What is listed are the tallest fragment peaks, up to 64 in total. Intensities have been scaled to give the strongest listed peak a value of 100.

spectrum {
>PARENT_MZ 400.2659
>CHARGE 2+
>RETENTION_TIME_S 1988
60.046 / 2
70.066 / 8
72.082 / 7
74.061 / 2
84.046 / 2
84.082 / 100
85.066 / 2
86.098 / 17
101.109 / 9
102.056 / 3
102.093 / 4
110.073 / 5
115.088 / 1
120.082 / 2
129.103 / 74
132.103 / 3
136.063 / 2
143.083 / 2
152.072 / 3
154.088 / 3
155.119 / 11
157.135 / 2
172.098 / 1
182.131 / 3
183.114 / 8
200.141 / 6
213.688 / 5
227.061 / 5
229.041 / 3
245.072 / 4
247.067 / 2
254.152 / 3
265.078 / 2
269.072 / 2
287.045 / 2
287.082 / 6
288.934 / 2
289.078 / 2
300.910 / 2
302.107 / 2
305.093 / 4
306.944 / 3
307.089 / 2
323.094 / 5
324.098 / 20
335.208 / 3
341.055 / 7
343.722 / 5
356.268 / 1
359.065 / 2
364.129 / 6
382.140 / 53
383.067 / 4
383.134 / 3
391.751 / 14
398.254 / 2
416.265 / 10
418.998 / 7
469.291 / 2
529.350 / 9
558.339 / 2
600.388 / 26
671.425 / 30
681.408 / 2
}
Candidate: KAALGRAL, 65%; alternatively KAALRQI, 30%
Another sequence also explains some of the peaks.
Precursor neutral mass: 798.517 Da
Peaks accounted for for the leading candidate: y1 132.103; y4 416.265; y5 529.350; y6 600.388; y7 671.425; b2 200.141; y4-18 398.254; b2-18 182.131; b2-17 183.114; b3-17 254.152; a1 101.109; parent-17^2 391.751; imm K-17 84.082; imm L/I 86.098

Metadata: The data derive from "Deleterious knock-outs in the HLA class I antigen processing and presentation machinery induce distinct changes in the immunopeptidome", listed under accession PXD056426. Derived from Homo sapiens. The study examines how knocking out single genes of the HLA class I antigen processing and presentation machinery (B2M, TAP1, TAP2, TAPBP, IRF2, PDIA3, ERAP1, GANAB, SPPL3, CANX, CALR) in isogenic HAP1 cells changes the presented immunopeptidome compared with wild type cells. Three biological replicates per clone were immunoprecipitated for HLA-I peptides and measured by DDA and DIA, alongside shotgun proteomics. Conditions of this sample: strain: HAP1; material: cultured cells; extract: HLA class I immunopeptides (W6/32 immunoprecipitation). Digestion: none; peptides measured without protease treatment. Acquisition: HCD on Q Exactive HF.